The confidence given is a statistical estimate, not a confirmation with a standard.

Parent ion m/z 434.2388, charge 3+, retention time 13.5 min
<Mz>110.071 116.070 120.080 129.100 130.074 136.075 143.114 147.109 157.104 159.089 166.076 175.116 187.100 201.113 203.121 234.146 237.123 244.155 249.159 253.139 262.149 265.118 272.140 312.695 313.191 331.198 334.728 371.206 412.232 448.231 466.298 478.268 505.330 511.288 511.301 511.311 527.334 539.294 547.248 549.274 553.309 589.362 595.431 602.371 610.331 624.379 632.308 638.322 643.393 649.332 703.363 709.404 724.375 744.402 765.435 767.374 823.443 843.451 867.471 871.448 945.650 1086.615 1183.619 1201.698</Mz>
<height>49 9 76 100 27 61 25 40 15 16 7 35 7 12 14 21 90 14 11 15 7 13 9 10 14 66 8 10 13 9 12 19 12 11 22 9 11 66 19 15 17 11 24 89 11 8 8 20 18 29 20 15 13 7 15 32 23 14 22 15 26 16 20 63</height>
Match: VDRPALGNFPSK (confidence 99%)
Monoisotopic mass: 1299.6935 Da
Share of listed intensity explained: 28%
Backbone bonds with an ion: 8 of 11
Precursor neutral mass: 1299.695 Da
Specificity: one end was not made by the enzyme
Identified fragments:
120.080: Imm-F
234.146: y2
313.191: y3-H2O
331.198: y3
371.206: b3
412.232: b8++
478.268: y4
511.301: a5
539.294: b5
632.308: y6-NH3
649.332: y6
709.404: b7
744.402: y7-H2O
823.443: b8
1086.615: y10
1183.619: y11-H2O

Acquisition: Protease: trypsin.